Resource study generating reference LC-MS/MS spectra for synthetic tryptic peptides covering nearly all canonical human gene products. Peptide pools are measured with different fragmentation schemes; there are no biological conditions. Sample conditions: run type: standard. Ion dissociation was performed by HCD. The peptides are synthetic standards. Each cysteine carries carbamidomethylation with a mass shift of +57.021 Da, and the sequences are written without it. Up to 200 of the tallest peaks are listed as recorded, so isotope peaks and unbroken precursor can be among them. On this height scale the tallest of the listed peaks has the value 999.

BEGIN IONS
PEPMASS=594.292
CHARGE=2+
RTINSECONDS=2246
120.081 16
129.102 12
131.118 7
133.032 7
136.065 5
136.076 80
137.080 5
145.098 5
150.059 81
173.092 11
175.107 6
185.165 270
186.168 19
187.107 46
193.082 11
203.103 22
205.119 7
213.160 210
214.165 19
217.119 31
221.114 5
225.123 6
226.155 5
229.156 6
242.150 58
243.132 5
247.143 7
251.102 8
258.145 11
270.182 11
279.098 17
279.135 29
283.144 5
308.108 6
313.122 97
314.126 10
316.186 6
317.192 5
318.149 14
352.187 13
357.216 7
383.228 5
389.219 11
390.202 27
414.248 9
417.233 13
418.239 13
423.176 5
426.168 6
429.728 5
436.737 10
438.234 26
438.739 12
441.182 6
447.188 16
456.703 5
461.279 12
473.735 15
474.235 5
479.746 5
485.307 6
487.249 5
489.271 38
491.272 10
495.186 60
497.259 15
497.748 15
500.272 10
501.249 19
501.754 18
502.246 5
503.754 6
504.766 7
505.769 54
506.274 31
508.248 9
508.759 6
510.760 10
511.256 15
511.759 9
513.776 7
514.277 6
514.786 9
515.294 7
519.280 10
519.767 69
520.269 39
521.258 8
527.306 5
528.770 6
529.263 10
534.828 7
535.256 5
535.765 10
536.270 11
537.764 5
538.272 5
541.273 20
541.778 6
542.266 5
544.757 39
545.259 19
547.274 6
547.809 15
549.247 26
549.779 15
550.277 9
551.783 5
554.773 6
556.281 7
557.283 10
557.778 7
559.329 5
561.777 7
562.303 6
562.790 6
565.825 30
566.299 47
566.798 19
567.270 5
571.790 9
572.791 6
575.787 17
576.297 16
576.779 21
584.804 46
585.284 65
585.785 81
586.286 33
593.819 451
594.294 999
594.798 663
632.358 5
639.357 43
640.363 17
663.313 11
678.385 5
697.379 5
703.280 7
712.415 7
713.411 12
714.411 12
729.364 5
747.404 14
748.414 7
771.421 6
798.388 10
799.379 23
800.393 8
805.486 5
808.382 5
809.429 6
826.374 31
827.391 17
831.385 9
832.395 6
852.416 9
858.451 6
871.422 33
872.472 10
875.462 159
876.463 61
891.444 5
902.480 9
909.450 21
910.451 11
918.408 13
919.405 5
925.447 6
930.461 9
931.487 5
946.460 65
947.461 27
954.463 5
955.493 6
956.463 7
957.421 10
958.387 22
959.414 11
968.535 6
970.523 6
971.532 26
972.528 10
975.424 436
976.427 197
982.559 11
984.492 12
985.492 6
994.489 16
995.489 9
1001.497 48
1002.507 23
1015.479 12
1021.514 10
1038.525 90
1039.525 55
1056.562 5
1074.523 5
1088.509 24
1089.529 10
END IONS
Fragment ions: 120.081 is imm F; 136.076 is imm Y; 137.080 is imm Y isotope; 150.059 is y1; 185.165 is a2; 186.168 is a2 isotope; 213.160 is b2; 214.165 is b2 isotope; 258.145 is int IGS; 270.182 is b3; 313.122 is y2; 314.126 is y2 isotope; 357.216 is b4; 438.234 is b8++; 438.739 is b8++ isotope; 441.182 is y3; 485.307 is b5; 510.760 is b9-H2O++; 511.256 is b9-NH3++; 511.759 is b9-NH3++ isotope; 519.767 is b9++; 520.269 is b9++ isotope; 544.757 is y9++; 545.259 is y9++ isotope; 585.284 is p-H2O++; 585.785 is p-NH3++; 586.286 is p-NH3++ isotope; 594.294 is p++; 594.798 is p++ isotope; 703.280 is y5; 747.404 is b7; 748.414 is b7 isotope; 875.462 is b8; 876.463 is b8 isotope; 918.408 is y7; 919.405 is y7 isotope; 957.421 is y8-H2O; 975.424 is y8; 976.427 is y8 isotope; 1038.525 is b9; 1039.525 is b9 isotope; 1088.509 is y9
Best candidate: VIGSKFDQYM
Estimated confidence: 99%
Runners-up: none found
Modified residues: none | Calculated monoisotopic mass: 1186.5692 Da | Share of listed intensity explained: 62% | Bond coverage: 8 of 9 | Order not shown by the fragments: F6-D7